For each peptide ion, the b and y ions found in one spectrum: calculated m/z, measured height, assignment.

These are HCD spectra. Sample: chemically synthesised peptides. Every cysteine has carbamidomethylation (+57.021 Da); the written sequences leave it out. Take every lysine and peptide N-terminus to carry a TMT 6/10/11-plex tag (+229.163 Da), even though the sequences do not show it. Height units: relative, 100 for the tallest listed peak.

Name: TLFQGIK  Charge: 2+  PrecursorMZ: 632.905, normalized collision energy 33
331.218 (92) "b1+";
376.276 (93) "y1+";
444.302 (92) "b2+";
489.360 (15) "y2+";
546.381 (100) "y3+";
591.370 (69) "b3+";
674.440 (69) "y4+";
719.429 (53) "b4+";
776.450 (27) "b5+";
821.508 (86) "y5+";
889.534 (42) "b6+";
934.592 (59) "y6+"

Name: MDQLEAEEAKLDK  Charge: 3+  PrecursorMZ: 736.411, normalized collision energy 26
361.211 (19) "b1+";
376.276 (100) "y1+";
476.238 (75) "b2+";
481.326 (11) "y4++";
491.303 (19) "y2+";
516.845 (57) "y5++";
581.366 (32) "y6++";
604.296 (11) "b3+";
604.387 (19) "y3+";
645.887 (10) "y7++";
681.406 (40) "y8++";
717.380 (18) "b4+";
745.927 (17) "y9++";
802.424 (34) "b10++";
846.423 (21) "b5+";
858.966 (24) "b11++";
866.498 (58) "y11++";
916.479 (87) "b12++";
917.460 (61) "b6+";
924.012 (26) "y12++";
1046.503 (13) "b7+";
1175.545 (14) "b8+"

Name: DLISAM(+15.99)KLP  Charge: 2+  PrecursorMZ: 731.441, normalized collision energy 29
345.197 (16) "b1+";
458.281 (17) "b2+";
571.365 (22) "b3+";
586.413 (4) "y3+";
617.367 (21) "b7++";
658.397 (7) "b4+";
673.910 (100) "b8++";
729.434 (6) "b5+";
733.448 (3) "y4+";
804.485 (3) "y5+";
876.470 (2) "b6+";
891.517 (10) "y6+";
1004.601 (4) "y7+";
1117.685 (2) "y8+";
1233.728 (1) "b7+"

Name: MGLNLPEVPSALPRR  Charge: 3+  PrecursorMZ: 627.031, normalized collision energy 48
175.119 (45) "y1+";
214.640 (2) "y3++";
271.182 (2) "y4++";
306.701 (1) "y5++";
350.217 (3) "y6++";
361.211 (19) "b1+";
398.743 (14) "y7++";
418.232 (49) "b2+";
428.273 (6) "y3+";
448.277 (2) "y8++";
531.316 (43) "b3+";
541.357 (1) "y4+";
612.394 (2) "y5+";
645.359 (100) "b4+";
699.426 (3) "y6+";
758.443 (19) "b5+";
796.479 (7) "y7+";
984.539 (2) "b7+"

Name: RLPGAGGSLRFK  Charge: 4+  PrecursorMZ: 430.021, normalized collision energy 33
193.639 (53) "b1++";
250.181 (12) "b2++";
262.176 (8) "y2++";
298.708 (2) "b3++";
327.218 (7) "b4++";
331.873 (1) "y7+++";
340.226 (5) "y3++";
355.552 (1) "y8+++";
362.737 (4) "b5++";
376.276 (59) "y1+";
386.271 (9) "b1+";
391.248 (7) "b6++";
396.768 (9) "y4++";
398.914 (57) "b10+++";
406.910 (33) "y10+++";
419.758 (27) "b7++";
440.284 (8) "y5++";
444.605 (1) "y11+++";
447.937 (5) "b11+++";
463.274 (100) "b8++";
468.795 (17) "y6++";
497.306 (97) "y7++";
519.817 (23) "b9++";
523.344 (57) "y2+";
532.824 (48) "y8++";
561.335 (77) "y9++";
609.861 (43) "y10++";
666.404 (6) "y11++";
838.510 (1) "b7+";
925.542 (2) "b8+"

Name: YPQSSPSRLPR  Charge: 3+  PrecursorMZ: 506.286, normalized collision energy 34
175.119 (28) "y1+";
271.182 (1) "y4++";
272.172 (13) "y2+";
363.224 (12) "y6++";
385.256 (9) "y3+";
393.234 (62) "b1+";
406.741 (5) "y7++";
450.257 (4) "y8++";
490.286 (8) "b2+";
514.286 (4) "y9++";
562.812 (100) "y10++";
566.801 (14) "b8++";
618.345 (20) "b3+";
623.343 (5) "b9++";
628.389 (1) "y5+";
671.869 (9) "b10++";
705.377 (10) "b4+";
725.442 (4) "y6+";
792.409 (8) "b5+";
812.474 (1) "y7+";
899.506 (1) "y8+"

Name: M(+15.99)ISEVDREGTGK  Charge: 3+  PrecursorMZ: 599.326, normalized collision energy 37
267.676 (3) "y3++";
376.276 (17) "y1+";
377.206 (11) "b1+";
433.297 (39) "y2+";
438.759 (100) "y6++";
490.290 (7) "b2+";
496.272 (3) "y7++";
534.345 (15) "y3+";
538.784 (6) "b7++";
545.806 (49) "y8++";
577.322 (10) "b3+";
591.366 (49) "y4+";
603.305 (2) "b8++";
610.328 (17) "y9++";
653.844 (24) "y10++";
706.364 (17) "b4+";
710.386 (38) "y11++";
720.409 (33) "y5+";
805.433 (6) "b5+";
920.460 (9) "b6+";
1262.625 (2) "b9+";
1306.680 (1) "y10+";
1420.694 (6) "b11+"

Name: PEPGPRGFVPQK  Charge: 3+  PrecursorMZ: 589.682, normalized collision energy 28
301.197 (18) "y3++";
432.250 (9) "b6++";
456.266 (64) "b2+";
583.830 (9) "b9++";
601.387 (36) "y3+";
656.390 (100) "y10++"

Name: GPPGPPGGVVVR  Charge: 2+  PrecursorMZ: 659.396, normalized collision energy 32
175.119 (46) "y1+";
274.187 (3) "y2+";
287.192 (64) "b1+";
373.256 (3) "y3+";
384.244 (19) "b2+";
390.740 (9) "y8++";
467.777 (13) "y10++";
472.324 (1) "y4+";
516.303 (100) "y11++";
529.346 (3) "y5+";
538.319 (31) "b4+";
586.367 (2) "y6+";
635.371 (4) "b5+";
683.420 (10) "y7+";
780.473 (21) "y8+";
789.446 (3) "b7+";
837.494 (15) "y9+";
846.467 (16) "b8+";
934.547 (34) "y10+";
945.536 (27) "b9+";
1031.600 (47) "y11+";
1044.604 (22) "b10+";
1143.672 (22) "b11+"

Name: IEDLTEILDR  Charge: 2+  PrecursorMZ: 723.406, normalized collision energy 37
175.119 (100) "y1+";
290.146 (6) "y2+";
343.254 (21) "b1+";
403.230 (5) "y3+";
472.297 (15) "b2+";
516.314 (22) "y4+";
587.324 (53) "b3+";
645.357 (3) "y5+";
700.408 (16) "b4+";
746.404 (6) "y6+";
801.456 (13) "b5+";
859.488 (34) "y7+";
930.498 (42) "b6+";
974.515 (10) "y8+";
1043.582 (14) "b7+";
1103.558 (16) "y9+";
1156.666 (4) "b8+";
1271.693 (17) "b9+"